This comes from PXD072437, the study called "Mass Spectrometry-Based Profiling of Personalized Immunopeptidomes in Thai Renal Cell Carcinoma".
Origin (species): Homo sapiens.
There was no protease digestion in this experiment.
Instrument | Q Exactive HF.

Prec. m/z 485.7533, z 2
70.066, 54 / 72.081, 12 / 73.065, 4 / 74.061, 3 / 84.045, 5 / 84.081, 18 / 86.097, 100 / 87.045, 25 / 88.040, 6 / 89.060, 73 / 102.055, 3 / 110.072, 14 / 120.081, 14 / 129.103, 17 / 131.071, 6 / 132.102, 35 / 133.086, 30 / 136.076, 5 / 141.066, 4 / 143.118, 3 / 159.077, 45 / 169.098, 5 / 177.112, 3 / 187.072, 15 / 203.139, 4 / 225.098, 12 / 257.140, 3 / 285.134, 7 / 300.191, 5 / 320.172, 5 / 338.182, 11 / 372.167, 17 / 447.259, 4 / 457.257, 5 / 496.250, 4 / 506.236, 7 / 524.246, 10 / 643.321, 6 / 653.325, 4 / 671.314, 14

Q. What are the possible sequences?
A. DALSHFPAL
Assignment confidence: near certain

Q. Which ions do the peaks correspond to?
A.
m/z 70.07: immonium P
m/z 86.10: immonium L/I
m/z 88.04: a1
m/z 110.07: immonium H
m/z 120.08: immonium F
m/z 132.10: y1
m/z 159.08: a2
m/z 169.10: internal-PA
m/z 187.07: b2
m/z 203.14: y2
m/z 225.10: internal-SH
m/z 257.14: internal-HF-CO
m/z 285.13: internal-HF
m/z 300.19: y3
m/z 320.17: internal-LSH-H2O
m/z 338.18: internal-LSH
m/z 372.17: internal-SHF
m/z 447.26: y4
m/z 496.25: a5
m/z 506.24: b5-H2O
m/z 524.25: b5
m/z 643.32: a6
m/z 671.31: b6

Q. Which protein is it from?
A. Importin subunit alpha-3 (KPNA4, O00629), residues 326 to 334.